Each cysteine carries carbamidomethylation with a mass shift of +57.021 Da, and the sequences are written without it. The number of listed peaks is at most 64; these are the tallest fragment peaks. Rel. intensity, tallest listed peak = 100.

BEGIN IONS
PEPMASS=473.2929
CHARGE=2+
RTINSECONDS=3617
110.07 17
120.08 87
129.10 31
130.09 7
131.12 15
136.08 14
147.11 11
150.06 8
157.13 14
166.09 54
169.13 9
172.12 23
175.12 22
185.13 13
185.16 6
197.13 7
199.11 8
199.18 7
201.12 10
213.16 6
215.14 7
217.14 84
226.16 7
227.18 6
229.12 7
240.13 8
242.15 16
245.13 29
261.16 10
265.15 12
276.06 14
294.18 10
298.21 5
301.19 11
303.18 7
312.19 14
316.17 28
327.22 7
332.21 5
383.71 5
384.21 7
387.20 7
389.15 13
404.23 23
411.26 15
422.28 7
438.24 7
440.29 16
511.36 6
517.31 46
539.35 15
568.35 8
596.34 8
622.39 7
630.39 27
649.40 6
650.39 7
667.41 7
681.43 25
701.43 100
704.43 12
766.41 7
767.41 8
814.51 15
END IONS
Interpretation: IQKPTLVF
Probability correct: 0.95
Mods: none | Formula: C46H76N10O11 | Calculated mass: 944.5695 Da | Mass error: +1.8 ppm | Share of listed intensity explained: 26% | From protein: UvrABC system protein B (uvrB, A0A857DK87) | Species: Dehalobacter restrictus | Termini: one end was not made by the enzyme | Residues whose order the peaks leave open: I1-Q2, K3-T5
Peaks accounted for: 120.08 is Imm-F, 166.09 is y1, 681.43 is b6, 440.29 is internal KPTL, 242.15 is b2, 411.26 is internal PTLV, 312.19 is internal PTL, 704.43 is y6, 265.15 is y2, 294.18 is internal PTL-H2O, 568.35 is b5, 332.21 is b6-H2O(2+)

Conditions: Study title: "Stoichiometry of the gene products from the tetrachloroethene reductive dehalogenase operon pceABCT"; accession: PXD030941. The sample was obtained from Dehalobacter restrictus. Peptides were produced with trypsin as the protease. Spectra were acquired by HCD fragmentation; the instrument was Orbitrap Exploris 480.